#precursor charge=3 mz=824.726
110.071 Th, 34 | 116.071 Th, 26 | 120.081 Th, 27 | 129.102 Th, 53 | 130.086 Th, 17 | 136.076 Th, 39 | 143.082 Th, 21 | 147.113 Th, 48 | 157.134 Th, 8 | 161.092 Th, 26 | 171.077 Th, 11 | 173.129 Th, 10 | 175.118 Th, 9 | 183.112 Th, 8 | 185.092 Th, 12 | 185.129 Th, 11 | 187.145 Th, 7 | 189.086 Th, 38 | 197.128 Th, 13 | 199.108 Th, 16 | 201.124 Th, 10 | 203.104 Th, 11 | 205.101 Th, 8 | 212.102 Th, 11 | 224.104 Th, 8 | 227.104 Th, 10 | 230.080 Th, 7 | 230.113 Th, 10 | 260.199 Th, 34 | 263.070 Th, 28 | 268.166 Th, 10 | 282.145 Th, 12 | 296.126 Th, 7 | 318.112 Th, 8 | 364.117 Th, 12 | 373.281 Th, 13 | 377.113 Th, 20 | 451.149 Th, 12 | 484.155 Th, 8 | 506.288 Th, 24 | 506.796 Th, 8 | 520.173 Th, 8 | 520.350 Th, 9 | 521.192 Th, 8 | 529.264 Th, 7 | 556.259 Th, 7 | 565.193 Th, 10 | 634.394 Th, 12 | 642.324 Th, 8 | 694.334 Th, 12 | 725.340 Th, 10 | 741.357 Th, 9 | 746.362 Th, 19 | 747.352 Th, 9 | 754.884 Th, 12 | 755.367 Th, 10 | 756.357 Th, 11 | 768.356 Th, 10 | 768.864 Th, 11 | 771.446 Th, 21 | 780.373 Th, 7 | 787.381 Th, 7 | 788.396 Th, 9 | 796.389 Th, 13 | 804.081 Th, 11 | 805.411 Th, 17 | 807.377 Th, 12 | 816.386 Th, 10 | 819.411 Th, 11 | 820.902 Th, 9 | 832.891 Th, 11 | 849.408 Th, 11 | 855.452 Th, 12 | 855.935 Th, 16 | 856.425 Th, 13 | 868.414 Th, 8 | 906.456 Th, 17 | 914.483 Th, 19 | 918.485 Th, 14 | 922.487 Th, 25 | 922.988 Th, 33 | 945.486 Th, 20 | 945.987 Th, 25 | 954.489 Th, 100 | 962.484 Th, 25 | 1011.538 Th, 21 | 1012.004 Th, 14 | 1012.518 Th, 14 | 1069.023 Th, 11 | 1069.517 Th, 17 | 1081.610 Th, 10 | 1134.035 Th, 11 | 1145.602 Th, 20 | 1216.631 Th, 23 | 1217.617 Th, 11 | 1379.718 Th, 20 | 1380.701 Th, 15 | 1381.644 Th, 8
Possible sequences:
#1 STM[+15.9949]DNPTTTQYANLM[+15.9949]HNFILK (very likely)
Mods: oxidation on M3 and oxidation on M15; Formula: C106H166N28O36S2; Theoretical neutral mass: 2471.1461 Da; From protein: Dynein light chain roadblock-type 1 (Dynlrb1, P62627); Protein positions: 32-52; Species: Mus musculus; Residues whose order the peaks leave open: S1-T2, P6-T7, T8-Q10, Y11-A12, N13-L14
What each peak is: {"y1 +K": 147.113, "y2 +L": 260.199, "y3 +I": 373.281, "y3++": 187.145, "y4 +F": 520.350, "y5 +N": 634.394, "y6 +H": 771.446, "y7 +M[+15.9949]": 918.485, "y9 +NL": 1145.602, "y11 +YA": 1379.718, "y14++ +TTQ": 855.452, "y16++ +PT": 954.489, "y18++ +DN": 1069.023, "b2 +ST": 189.086, "b4 +M[+15.9949]D": 451.149, "b5 +N": 565.193, "y1-H2O": 129.102, "y1-NH3": 130.086, "y9-CH4SO": 1081.610, "y13-NH3++": 796.389, "y16-CH4SO++": 922.487, "y16-H2O++": 945.486, "y16-NH3++": 945.987, "y19-NH3++": 1134.035, "b2-H2O": 171.077, "b3-H2O": 318.112, "a2": 161.092, "internal TT-H2O": 185.092, "internal PT": 199.108, "internal TT": 203.104, "internal NP": 212.102, "internal TQ": 230.113, "internal M[+15.9949]D": 263.070, "internal TM[+15.9949]D": 364.117, "internal M[+15.9949]DN": 377.113, "internal PTTTQ": 529.264, "immonium H": 110.071, "immonium F": 120.081, "immonium Y": 136.076, "y16-CH4SO++ M+1": 922.988, "y18++ M+1": 1069.517}

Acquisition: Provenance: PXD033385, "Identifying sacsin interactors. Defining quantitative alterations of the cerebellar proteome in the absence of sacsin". Species listed for the study: Homo sapiens and Mus musculus. Sample conditions: strain: C57BL/6; material: cerebellum; genotype: wild type; extract: whole tissue lysate (8 M urea); method: Orbitrap Exploris 480. The digesting enzyme was trypsin. The peptide ions were fragmented by HCD.